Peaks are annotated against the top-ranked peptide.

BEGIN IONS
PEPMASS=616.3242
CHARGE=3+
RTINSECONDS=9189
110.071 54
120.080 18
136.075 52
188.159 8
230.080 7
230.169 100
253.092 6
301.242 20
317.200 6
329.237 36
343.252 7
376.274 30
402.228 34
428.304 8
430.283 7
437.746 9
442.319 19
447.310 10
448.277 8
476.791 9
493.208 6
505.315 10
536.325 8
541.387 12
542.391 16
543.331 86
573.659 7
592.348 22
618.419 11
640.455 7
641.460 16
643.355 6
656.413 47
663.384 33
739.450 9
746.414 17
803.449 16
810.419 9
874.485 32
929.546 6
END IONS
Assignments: 505.32: y2, 592.35: y3, 663.38: y4, 810.42: y5, 329.24: b1, 428.30: b2, 543.33: b3, 656.41: b4, 803.45: b5, 874.49: b6, 739.45: b5-CH4SO, 301.24: a1, 136.08: imm Y, 230.17: whole tag
Assignment: [+229.1629]-VVDLM[+15.9949]AYM[+15.9949]ASK[+229.1629]E [99%]
PTMs: a TMT 6/10/11-plex tag on the N-terminus, oxidation on M5, oxidation on M8 and a TMT 6/10/11-plex tag on K11 | Chemical formula: C75[13C]8H137N15[15N]2O25S2 | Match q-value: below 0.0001 | Precursor neutral mass: 1845.951 Da | Order not shown by the fragments: K11-E12

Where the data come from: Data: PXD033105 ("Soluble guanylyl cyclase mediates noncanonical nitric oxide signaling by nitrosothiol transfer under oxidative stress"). The study covers Mus musculus and Rattus norvegicus. The study asks how soluble guanylyl cyclase (GC1) alpha subunit transfers nitrosothiols to other proteins (transnitrosation) under oxidative stress, including to oxidized thioredoxin 1 and RhoA. Cysteine S-nitrosation targets were identified by TMT-labelled quantitative proteomics with biotin-switch enrichment of modified peptides. Digestion was done with trypsin. Acquisition was done on Q Exactive HF.